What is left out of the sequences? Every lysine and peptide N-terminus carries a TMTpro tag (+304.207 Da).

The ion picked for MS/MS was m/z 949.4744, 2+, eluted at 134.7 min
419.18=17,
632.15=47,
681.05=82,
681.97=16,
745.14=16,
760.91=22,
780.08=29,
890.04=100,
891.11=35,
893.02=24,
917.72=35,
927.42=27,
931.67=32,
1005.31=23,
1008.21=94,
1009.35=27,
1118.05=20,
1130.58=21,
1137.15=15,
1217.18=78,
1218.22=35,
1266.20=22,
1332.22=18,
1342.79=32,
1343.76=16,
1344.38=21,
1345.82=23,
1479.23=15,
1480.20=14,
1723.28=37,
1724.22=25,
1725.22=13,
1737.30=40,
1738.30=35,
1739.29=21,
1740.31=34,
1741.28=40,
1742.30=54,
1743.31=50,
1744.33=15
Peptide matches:
#1 NFDVLDEETGLADR	99%
Formula: C75[13C]7H129N19[15N]2O30
Calculated monoisotopic mass: 1896.9390 Da
Mass error: -2.5 ppm
Explained intensity: 55%
Bond coverage: 8 of 13
Neutral mass: 1896.934 Da
Order not shown by the fragments: T9-R14
Annotation:
y8 890.04
b6 1008.21
b3 681.05
y11 1217.18
y6 632.15
y11 isotope 1218.22
y8 isotope 891.11
b4 780.08
b6 isotope 1009.35
b5 893.02
y9 1005.31
y7 760.91
b8 1266.20
y10 1118.05
y12 1332.22
b1 419.18
b3 isotope 681.97
y13 1479.23
b7 1137.15
y13 isotope 1480.20

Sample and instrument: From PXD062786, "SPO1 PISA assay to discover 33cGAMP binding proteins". Sample organism: Bacillus phage SPO1. Recorded for this sample: material: phage-infected cell lysate; extract: soluble protein after heat treatment (PISA); multiplexed conditions: buffer control, 3′3′-cGAMP 200 µM, 3′3′-cGG 200 µM; heat gradient 48–58 °C. The proteins had been digested by trypsin. Measured on Orbitrap Eclipse (CID). Fragment masses are of low resolution, good to about 0.5 m/z.